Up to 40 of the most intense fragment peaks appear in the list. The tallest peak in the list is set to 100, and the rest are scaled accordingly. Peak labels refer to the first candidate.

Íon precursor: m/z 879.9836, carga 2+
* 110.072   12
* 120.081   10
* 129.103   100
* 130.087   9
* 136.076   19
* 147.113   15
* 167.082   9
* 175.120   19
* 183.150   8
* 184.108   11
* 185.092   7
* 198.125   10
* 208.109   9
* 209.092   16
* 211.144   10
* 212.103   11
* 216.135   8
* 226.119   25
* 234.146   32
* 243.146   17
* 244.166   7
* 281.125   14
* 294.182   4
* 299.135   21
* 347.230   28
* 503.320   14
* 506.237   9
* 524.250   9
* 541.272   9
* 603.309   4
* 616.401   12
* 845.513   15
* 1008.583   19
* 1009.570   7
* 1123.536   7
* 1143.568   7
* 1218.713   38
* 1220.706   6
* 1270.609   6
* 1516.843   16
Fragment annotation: y1 +K = 147.113 | y2 +S = 234.146 | y3 +L = 347.230 | y5 +GV = 503.320 | y6 +L = 616.401 | y8 +TQ = 845.513 | y9 +Y = 1008.583 | y11 +PL = 1218.713 | y14 +PSN = 1516.843 | b2 +KN = 243.146 | b5 +PSN = 541.272 | y1-H2O = 129.103 | y1-NH3 = 130.087 | y2-H2O = 216.135 | b2-NH3 = 226.119 | b5-NH3 = 524.250 | internal PS-H2O = 167.082 | internal PL-CO = 183.150 | internal NP-CO = 184.108 | internal PS = 185.092 | internal PL = 211.144 | internal NP = 212.103 | internal NPS-H2O = 281.125 | internal NPS = 299.135 | imm. Y = 136.076
Top hit: KNPSNPLYTQLGVLSK, 90%
Calculated monoisotopic mass: 1757.9676 Da; Precursor mass error: -8.5 ppm; Bonds covered: 9 of 15; Organism: Neurospora crassa; Residues the ladder does not order: K1-N2, P3-N5, P6-L7, T9-Q10, G12-V13

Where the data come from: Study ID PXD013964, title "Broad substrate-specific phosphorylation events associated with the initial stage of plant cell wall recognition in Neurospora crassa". Sample from Neurospora crassa. The sample: strain: FGSC 2489; genotype: wild type; medium: Vogel's salts, pre-grown on 2% sucrose; treatment: cellobiose; dose: 0.5%; time: 2 minute. Protease for the digest: trypsin. The mass spectrometer used for acquisition was Q Exactive.